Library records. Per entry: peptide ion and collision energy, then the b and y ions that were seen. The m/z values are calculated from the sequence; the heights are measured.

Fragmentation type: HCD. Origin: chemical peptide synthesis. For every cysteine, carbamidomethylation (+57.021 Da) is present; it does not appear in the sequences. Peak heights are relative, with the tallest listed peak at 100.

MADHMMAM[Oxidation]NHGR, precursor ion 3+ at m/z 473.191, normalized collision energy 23
175.119	5	y(1)
185.103	5	y(3)^2
203.085	23	b(2)
232.140	16	y(2)
242.125	4	y(4)^2
315.642	12	y(5)^2
318.112	15	b(3)
351.161	7	y(6)^2
369.199	18	y(3)
394.648	4	b(7)^2
416.681	16	y(7)^2
455.171	14	b(4)
482.202	35	y(8)^2
483.242	23	y(4)
550.731	48	y(9)^2
586.211	15	b(5)
593.717	6	b(10)^2
608.244	79	y(10)^2
630.278	9	y(5)
643.763	100	y(11)^2
701.315	5	y(6)
717.252	4	b(6)
788.289	13	b(7)
832.355	9	y(7)
963.396	6	y(8)

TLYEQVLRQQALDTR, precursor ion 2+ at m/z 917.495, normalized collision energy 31
175.119	10	y(1)
215.139	6	b(2)
276.167	100	y(2)
378.202	2	b(3)
391.194	3	y(3)
504.278	2	y(4)
550.812	1	y(9)^2
575.315	3	y(5)
635.304	2	b(5)
664.376	6	y(11)^2
703.373	2	y(6)
734.372	2	b(6)
810.429	2	y(13)^2
831.432	4	y(7)
1003.557	2	b(8)
1131.616	2	b(9)
1330.711	2	b(11)
1443.795	2	b(12)
1558.822	26	b(13)

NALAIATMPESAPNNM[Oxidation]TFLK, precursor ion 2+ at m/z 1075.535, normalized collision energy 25
186.087	6	b(2)
299.171	26	b(3)
370.208	58	b(4)
483.293	23	b(5)
554.330	17	b(6)
655.377	21	b(7)
786.418	7	b(8)
980.487	30	y(8)
1051.524	7	y(9)
1364.651	100	y(12)
1495.692	5	y(13)
1495.721	5	b(15)
1596.740	6	y(14)
1667.777	6	y(15)

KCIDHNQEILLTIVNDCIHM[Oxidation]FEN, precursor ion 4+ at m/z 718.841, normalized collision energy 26
133.061	74	y(1)
262.103	5	y(2)
489.254	7	b(12)^3
513.227	12	b(8)^2
517.244	2	b(4)
526.948	2	b(13)^3
559.971	3	b(14)^3
569.769	33	b(9)^2
598.229	3	y(9)^2
626.311	61	b(10)^2
636.328	2	b(16)^3
647.763	3	y(10)^2
682.853	61	b(11)^2
693.266	12	y(5)
733.377	100	b(12)^2
789.919	25	b(13)^2
806.350	4	y(6)
839.453	18	b(14)^2
896.475	3	b(15)^2
966.381	3	y(7)
1081.408	7	y(8)
1138.531	3	b(9)
1195.451	13	y(9)
1251.615	3	b(10)
1294.519	3	y(10)

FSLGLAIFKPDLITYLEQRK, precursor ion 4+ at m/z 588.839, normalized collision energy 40
147.113	16	y(1)
235.108	44	b(2)
303.214	8	y(2)
337.203	10	y(5)^2
348.192	4	b(3)
405.213	5	b(4)
418.735	15	y(6)^2
431.272	50	y(3)
469.259	18	y(7)^2
518.297	4	b(5)
560.315	57	y(4)
582.343	9	y(9)^2
589.334	100	b(6)
612.352	7	y(15)^3
639.856	4	y(10)^2
673.399	64	y(5)
688.383	54	y(11)^2
752.430	21	y(12)^2
825.964	12	y(13)^2
836.462	55	y(6)
882.506	5	y(14)^2
918.025	11	y(15)^2
937.510	84	y(7)
1003.078	6	y(17)^2
1050.594	16	y(8)
1163.678	10	y(9)
1278.705	4	y(10)
1375.758	78	y(11)
1503.853	4	y(12)

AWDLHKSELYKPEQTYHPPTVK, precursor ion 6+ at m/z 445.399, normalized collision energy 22
147.113	16	y(1)
258.124	15	b(2)
271.171	100	y(5)^2
339.700	5	y(6)^2
373.151	17	b(3)
415.208	5	b(10)^3
421.232	14	y(7)^2
432.891	8	y(11)^3
444.282	17	y(4)
471.756	23	y(8)^2
475.589	7	y(12)^3
529.944	12	y(13)^3
533.272	11	b(13)^3
535.785	7	y(9)^2
541.334	26	y(5)
567.638	15	y(14)^3
639.663	7	y(16)^3
648.833	15	y(11)^2
913.957	4	b(15)^2

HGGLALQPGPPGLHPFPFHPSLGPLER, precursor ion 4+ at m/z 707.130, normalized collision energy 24
175.119	14	y(1)
195.088	10	b(2)
275.161	16	b(6)^2
304.162	3	y(2)
339.190	5	b(7)^2
365.193	8	b(4)
416.227	9	b(9)^2
434.748	47	y(8)^2
436.230	23	b(5)
549.314	24	b(6)
571.320	4	y(5)
625.338	11	y(11)^2
653.344	12	b(19)^3
665.691	49	y(18)^3
666.862	18	b(14)^2
677.373	69	b(7)
684.404	6	y(6)
714.706	4	b(21)^3
717.050	100	y(20)^3
747.399	30	y(13)^2
759.736	6	y(21)^3
771.436	5	y(7)
815.928	5	y(14)^2
821.109	7	y(23)^3
831.447	20	b(9)
868.489	33	y(8)
872.470	4	y(15)^2
877.811	5	y(25)^3
884.468	10	b(26)^3
910.983	13	b(18)^2
949.507	18	y(17)^2
979.513	28	b(19)^2
998.034	20	y(18)^2
1026.544	8	y(19)^2
1075.071	49	y(20)^2
1249.669	3	y(11)

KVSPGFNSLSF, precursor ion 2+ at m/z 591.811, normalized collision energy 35
166.086	98	y(1)
228.171	8	b(2)
253.118	100	y(2)
308.676	1	b(6)^2
315.203	28	b(3)
365.698	3	b(7)^2
366.202	2	y(3)
409.214	16	b(8)^2
412.255	1	b(4)
453.234	1	y(4)
465.756	1	b(9)^2
469.277	4	b(5)
509.272	4	b(10)^2
567.277	1	y(5)
616.345	12	b(6)
730.388	10	b(7)
817.420	24	b(8)
868.420	8	y(8)
930.504	14	b(9)
955.452	1	y(9)
1017.536	6	b(10)

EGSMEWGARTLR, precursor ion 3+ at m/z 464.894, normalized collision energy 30
175.119	9	y(1)
187.071	3	b(2)
273.180	1	y(4)^2
288.203	1	y(2)
308.698	2	y(5)^2
337.209	30	y(6)^2
389.251	2	y(3)
430.248	89	y(7)^2
494.770	100	y(8)^2
560.290	35	y(9)^2
603.806	23	y(10)^2
632.317	19	y(11)^2

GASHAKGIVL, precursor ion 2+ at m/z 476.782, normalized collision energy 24
129.066	2	b(2)
132.102	12	y(1)
216.098	1	b(3)
231.170	22	y(2)
353.157	4	b(4)
361.701	10	b(8)^2
369.237	12	y(7)^2
401.276	1	y(4)
411.235	100	b(9)^2
412.753	20	y(8)^2
424.194	5	b(5)
448.272	2	y(9)^2
529.371	3	y(5)
552.289	4	b(6)
600.408	8	y(6)
609.310	3	b(7)
722.394	30	b(8)
737.467	3	y(7)
821.463	14	b(9)
824.499	2	y(8)

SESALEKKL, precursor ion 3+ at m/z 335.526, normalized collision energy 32
132.102	45	y(1)
217.082	37	b(2)
260.197	100	y(2)
304.114	11	b(3)
315.713	21	y(5)^2
351.231	26	y(6)^2
388.292	53	y(3)
394.747	18	y(7)^2
517.334	57	y(4)
630.419	40	y(5)
701.456	12	y(6)

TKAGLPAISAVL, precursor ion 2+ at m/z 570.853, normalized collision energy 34
132.102	51	y(1)
230.150	28	b(2)
231.170	76	y(2)
284.676	12	b(6)^2
301.187	5	b(3)
302.207	2	y(3)
320.195	15	b(7)^2
358.208	4	b(4)
376.737	20	b(8)^2
389.239	3	y(4)
420.253	32	b(9)^2
455.771	7	b(10)^2
471.293	62	b(5)
502.324	1	y(5)
568.345	6	b(6)
639.382	82	b(7)
670.413	8	y(7)
752.466	38	b(8)
839.499	26	b(9)
910.536	100	b(10)
911.556	32	y(10)
1009.604	16	b(11)